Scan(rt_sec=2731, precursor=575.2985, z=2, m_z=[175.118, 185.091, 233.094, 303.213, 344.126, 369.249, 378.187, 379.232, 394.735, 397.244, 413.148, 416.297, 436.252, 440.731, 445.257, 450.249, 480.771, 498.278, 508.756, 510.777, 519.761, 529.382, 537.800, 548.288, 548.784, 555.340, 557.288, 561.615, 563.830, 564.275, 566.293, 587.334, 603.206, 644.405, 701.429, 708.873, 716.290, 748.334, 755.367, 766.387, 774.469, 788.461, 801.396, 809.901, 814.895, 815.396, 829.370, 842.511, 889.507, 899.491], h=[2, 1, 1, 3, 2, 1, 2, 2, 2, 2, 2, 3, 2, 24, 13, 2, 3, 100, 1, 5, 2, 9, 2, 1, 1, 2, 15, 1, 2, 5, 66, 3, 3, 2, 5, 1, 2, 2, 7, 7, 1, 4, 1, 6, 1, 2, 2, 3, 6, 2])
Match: EMTSGN[+0.9840]LLKR
P(correct): 0.99
Elemental formula: C47H84N14O17S
Calculated mass: 1148.5860 Da
Precursor mass error: -3.1 ppm
Matched intensity: 39%
Cleavages seen: 9 of 9
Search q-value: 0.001
Precursor neutral mass: 1148.582 Da
Explained peaks: prec-H2O^2 (566.293); y8^2 (445.257); y4 (529.382); y8 (889.507); y9^2 (510.777); y6 (701.429); y7 (788.461); y2 (303.213); b6-H2O (603.206); y3 (416.297); b3-H2O (344.126); b7-H2O (716.290); y7^2 (394.735); y1 (175.118); y5 (644.405); y8-H2O^2 (436.252); b8-H2O (829.370); a2 (233.094)

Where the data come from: For digestion, trypsin was used. Setup: LTQ Orbitrap Velos, CID.